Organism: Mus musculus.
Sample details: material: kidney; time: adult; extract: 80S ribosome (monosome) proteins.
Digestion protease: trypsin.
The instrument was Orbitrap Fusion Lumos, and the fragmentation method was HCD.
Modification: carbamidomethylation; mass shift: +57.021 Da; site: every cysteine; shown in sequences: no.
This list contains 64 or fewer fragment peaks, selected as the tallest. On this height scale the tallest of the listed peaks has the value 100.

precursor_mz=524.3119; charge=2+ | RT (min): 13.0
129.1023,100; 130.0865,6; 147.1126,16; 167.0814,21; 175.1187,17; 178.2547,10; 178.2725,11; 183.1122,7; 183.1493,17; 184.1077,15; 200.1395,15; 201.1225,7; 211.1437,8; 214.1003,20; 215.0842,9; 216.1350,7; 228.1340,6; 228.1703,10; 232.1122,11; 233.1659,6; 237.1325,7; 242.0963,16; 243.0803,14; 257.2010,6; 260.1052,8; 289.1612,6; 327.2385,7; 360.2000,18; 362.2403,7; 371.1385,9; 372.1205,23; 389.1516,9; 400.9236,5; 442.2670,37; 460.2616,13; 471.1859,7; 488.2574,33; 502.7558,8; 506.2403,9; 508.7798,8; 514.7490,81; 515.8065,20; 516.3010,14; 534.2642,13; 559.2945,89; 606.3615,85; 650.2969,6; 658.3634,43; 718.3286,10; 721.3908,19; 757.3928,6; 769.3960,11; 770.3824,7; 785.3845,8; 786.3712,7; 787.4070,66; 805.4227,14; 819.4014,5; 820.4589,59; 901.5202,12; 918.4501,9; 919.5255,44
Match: KVVDPFSKK
Posterior probability: 99%
Elemental formula: C49H82N12O13 | Calculated mass: 1046.6124 Da | Mass error: -3.0 ppm | Explained intensity: 37% | Stretches of unproven order: P5-F6, S7-K8
Matched peaks:
y1-H2O 129.10
y1-NH3 130.09
y1 147.11
b2-NH3 211.14
b2 228.17
b3 327.24
y3 362.24
b4 442.27
y8++ 460.26
precursor-NH3++ 515.81
y5 606.36
y6 721.39
y7 820.46
b8 901.52
y8 919.53